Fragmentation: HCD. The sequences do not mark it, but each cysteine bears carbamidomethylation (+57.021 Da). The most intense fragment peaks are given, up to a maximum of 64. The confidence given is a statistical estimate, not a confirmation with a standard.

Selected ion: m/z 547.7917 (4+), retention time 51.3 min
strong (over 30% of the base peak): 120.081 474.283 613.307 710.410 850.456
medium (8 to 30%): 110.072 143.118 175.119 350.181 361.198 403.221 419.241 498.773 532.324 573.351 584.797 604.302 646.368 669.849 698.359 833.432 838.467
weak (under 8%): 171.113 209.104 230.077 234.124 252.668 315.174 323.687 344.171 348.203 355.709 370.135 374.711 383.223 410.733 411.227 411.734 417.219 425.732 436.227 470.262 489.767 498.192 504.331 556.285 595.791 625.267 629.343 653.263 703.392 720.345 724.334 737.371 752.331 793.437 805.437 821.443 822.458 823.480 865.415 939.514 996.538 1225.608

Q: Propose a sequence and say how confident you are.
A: {"PLHALNFGIGGDGTQHVLWR": "99%"}

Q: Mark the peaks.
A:
ion	m/z
y_11^2	613.307
b_8	850.456
y_5	710.410
y_3	474.283
imm. F	120.081
y_8^2	498.773
y_4	573.351
b_6	646.368
y_2	361.198
b_8-NH3	833.432
y_10^2	584.797
y_6	838.467
y_1	175.119
y_13^2	698.359
y_12^2	669.849
y_11-H2O^2	604.302
imm. H	110.072
internal GI-CO	143.118
b_4	419.241
b_5	532.324
b_6^2	323.687
y_9^2	556.285
b_8-NH3^2	417.219
b_3	348.203
a_8	822.458
y_8	996.538
y_11	1225.608
y_8-H2O^2	489.767
b_8^2	425.732
y_5^2	355.709
b_6-NH3	629.343
b_7	793.437
y_6-NH3^2	411.227
internal GGD	230.077
y_7	939.514
y_6-NH3	821.443
internal HA	209.104
internal GI	171.113
y_2-NH3	344.171
b_6-NH3^2	315.174
a_5	504.331
internal HALN	436.227
y_7^2	470.262